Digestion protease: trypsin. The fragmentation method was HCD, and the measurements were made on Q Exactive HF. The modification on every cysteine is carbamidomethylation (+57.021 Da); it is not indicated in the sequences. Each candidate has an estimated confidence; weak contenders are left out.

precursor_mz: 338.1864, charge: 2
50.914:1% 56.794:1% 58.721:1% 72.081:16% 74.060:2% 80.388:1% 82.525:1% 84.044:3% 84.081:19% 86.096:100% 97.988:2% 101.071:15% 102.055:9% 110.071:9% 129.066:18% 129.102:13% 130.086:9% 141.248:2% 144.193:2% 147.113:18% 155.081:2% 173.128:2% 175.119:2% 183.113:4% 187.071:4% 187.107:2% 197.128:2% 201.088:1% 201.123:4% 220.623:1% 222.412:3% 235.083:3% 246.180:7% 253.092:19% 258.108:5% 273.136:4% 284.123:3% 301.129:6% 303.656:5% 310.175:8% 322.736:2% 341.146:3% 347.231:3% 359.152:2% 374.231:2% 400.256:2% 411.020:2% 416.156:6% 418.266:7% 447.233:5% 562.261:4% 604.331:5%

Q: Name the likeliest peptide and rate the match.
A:
1. AGEATVK, 99%

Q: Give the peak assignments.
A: imm(V) = 72.08 | imm(T) = 74.06 | imm(E-H2O) = 84.04 | imm(K-NH3) = 84.08 | a2 = 101.07 | imm(E) = 102.06 | b2 = 129.07 | y1-H2O = 129.10 | y1-NH3 = 130.09 | y1 = 147.11 | y4-NH3++ = 201.12 | y2 = 246.18 | b3 = 258.11 | y3 = 347.23 | y4-H2O = 400.26 | y4 = 418.27 | y6 = 604.33

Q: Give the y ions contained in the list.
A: y1, y2, y3, y4 and y6.

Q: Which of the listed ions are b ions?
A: b2 and b3.

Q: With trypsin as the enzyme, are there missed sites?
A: Missed cleavages: none.